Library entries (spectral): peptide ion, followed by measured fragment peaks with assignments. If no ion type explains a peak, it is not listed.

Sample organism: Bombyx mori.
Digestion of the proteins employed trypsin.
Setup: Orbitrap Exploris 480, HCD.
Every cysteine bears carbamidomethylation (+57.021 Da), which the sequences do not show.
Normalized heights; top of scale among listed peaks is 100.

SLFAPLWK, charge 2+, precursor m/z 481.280
120.081 Th / 27 <immonium F>
129.102 Th / 2 <y1-H2O>
130.087 Th / 1 <y1-NH3>
141.102 Th / 1 <internal AP-CO>
147.113 Th / 4 <y1>
159.092 Th / 8 <immonium W>
169.098 Th / 1 <internal AP>
173.129 Th / 100 <a2>
183.150 Th / 5 <internal PL-CO>
191.118 Th / 6 <internal FA-CO>
201.124 Th / 17 <b2>
211.144 Th / 8 <internal PL>
219.113 Th / 4 <internal FA>
233.165 Th / 4 <internal LF-CO>
261.160 Th / 2 <internal LF>
272.169 Th / 4 <y4 2+>
282.182 Th / 2 <internal APL>
315.183 Th / 2 <y2-H2O>
316.166 Th / 8 <y2-NH3>
333.193 Th / 24 <y2>
348.193 Th / 3 <b3>
397.224 Th / 5 <internal PLW>
429.251 Th / 3 <y3-NH3>
446.275 Th / 3 <y3>
468.264 Th / 2 <internal APLW>
525.318 Th / 1 <y4-H2O>
543.330 Th / 34 <y4>
614.368 Th / 10 <y5>
761.436 Th / 21 <y6>
Confidence: confident